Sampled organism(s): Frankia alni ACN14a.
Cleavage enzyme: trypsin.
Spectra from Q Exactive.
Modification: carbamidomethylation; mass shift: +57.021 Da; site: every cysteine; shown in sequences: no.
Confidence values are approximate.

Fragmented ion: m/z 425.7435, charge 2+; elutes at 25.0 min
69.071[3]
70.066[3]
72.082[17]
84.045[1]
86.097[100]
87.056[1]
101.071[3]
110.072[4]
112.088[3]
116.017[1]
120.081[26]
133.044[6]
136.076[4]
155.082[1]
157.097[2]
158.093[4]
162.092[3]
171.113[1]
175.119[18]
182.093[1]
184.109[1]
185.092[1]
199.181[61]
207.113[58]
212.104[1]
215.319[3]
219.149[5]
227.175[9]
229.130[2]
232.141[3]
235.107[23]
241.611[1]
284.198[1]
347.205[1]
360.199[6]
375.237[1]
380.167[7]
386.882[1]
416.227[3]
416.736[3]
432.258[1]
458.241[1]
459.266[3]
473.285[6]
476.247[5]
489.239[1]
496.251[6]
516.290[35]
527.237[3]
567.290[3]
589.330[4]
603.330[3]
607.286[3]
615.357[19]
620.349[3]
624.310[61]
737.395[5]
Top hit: IIGASYAR
Conf.: very high, 99%
Modifications: none
Elemental formula: C38H63N11O11
Monoisotopic mass: 849.4709 Da
Precursor mass error: +1.9 ppm
Intensity explained: 66%
Protein: D-3-phosphoglycerate dehydrogenase (serA, Q0RDI9)
Protein positions: 516-523
Species: Frankia alni
Neutral mass: 849.472 Da
Ions assigned: 175.12 is y1, 496.25 is y4, 567.29 is y5, 624.31 is y6, 737.40 is y7, 227.18 is b2, 284.20 is b3, 158.09 is y1-NH3, 229.13 is y2-NH3, 607.29 is y6-NH3, 360.20 is y7-H2O++, 199.18 is a2, 416.74 is precursor-H2O++, 171.11 is internal IG, 207.11 is internal YA-CO, 235.11 is internal YA, 86.10 is immonium L/I, 112.09 is immonium R-NH3, 136.08 is immonium Y